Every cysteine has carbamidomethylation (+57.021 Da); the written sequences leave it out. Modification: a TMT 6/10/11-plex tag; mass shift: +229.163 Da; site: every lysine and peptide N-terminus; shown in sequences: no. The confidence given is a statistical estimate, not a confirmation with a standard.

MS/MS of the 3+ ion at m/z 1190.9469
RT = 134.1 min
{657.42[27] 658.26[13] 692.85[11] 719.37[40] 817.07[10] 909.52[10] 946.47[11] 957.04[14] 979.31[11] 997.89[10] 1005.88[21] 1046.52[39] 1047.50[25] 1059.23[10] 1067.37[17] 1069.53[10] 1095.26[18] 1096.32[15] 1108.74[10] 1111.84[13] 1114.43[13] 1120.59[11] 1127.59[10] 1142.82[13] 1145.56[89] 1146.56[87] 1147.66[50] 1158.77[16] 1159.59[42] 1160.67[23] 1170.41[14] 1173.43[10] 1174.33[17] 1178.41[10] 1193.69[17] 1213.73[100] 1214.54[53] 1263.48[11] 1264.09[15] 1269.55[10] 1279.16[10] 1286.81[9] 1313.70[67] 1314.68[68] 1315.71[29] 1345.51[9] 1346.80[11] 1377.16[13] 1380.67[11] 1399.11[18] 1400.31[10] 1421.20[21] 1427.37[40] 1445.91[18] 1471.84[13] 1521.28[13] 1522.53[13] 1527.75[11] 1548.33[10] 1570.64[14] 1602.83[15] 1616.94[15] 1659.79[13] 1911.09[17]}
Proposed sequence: VAGYVPETVPEETGPEAGSSAPGIGGAAEEVGK, fairly confident
Mods: only the fixed ones
Chemical formula: C150[13C]8H250N36[15N]2O55
Precursor error: +1.3 ppm
Backbone bonds with an ion: 7 of 32
Taxon: Homo sapiens
Order taken from the database: V1-V5, P6-V9, P10-G14, P15-S19, P22-G23, I24-K33
Assignments:
- y10, 1159.59
- y12, 1313.70
- y12^2, 657.42
- y13^2, 692.85
- y14, 1471.84
- y19^2, 957.04
- y24^2, 1213.73
- b5, 719.37
- b9, 1145.56
- b9-H2O, 1127.59
- b21-H2O^2, 1120.59
- b27-H2O^2, 1346.80
- y9 or b8, 1046.52
- y25^2 or b24^2, 1263.48
- y10 isotope, 1160.67
- y12 isotope, 1314.68

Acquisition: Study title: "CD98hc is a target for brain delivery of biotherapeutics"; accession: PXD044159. The biological source of the sample is Homo sapiens. Proteolytic enzyme: trypsin. Spectra from Orbitrap Fusion, fragmentation method CID. Fragment tolerance: 0.5 m/z.